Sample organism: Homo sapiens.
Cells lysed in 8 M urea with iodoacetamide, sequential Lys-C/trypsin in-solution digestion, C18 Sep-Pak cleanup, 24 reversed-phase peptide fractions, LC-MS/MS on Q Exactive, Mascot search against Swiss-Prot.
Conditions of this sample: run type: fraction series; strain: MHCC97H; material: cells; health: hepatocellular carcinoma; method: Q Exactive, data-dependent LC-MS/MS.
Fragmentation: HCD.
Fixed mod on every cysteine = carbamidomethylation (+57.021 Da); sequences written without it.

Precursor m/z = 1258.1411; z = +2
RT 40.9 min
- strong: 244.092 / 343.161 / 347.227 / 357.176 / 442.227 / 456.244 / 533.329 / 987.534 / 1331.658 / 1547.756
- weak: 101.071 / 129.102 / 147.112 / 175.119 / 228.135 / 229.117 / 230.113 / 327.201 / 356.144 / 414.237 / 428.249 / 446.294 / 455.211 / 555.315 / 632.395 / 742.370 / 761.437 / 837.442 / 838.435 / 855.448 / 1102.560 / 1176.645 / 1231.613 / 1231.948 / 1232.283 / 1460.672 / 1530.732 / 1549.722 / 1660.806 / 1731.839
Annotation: y1 +K = 147.11 | y3 +TV = 347.23 | y4 +V = 446.29 | y5 +S = 533.33 | y6 +V = 632.40 | y7 +E = 761.44 | y9 +PE = 987.53 | y10 +D = 1102.56 | y12 +TQ = 1331.66 | y14 +SE = 1547.76 | y15 +L = 1660.81 | y16 +A = 1731.84 | b2 +ID = 229.12 | b3 +Q = 357.18 | b4 +V = 456.24 | b5 +V = 555.32 | b8 +QTA = 855.45 | y1-H2O = 129.10 | y14-NH3 = 1530.73 | b8-H2O = 837.44 | b8-NH3 = 838.44 | a4 = 428.25 | internal QV = 228.14 | internal QT = 230.11 | internal DQ = 244.09 | internal QVV = 327.20 | internal DQV = 343.16 | internal PEE = 356.14 | internal DQVV = 442.23 | internal PEEV = 455.21 | immonium Q = 101.07
First choice: IDQVVQTALSETQDPEEVSVTVK (0.99)
Precursor error: -1.0 ppm; Protein match: Clathrin heavy chain 1 (CLTC, Q00610); Location: 971-993; Neutral mass: 2514.268 Da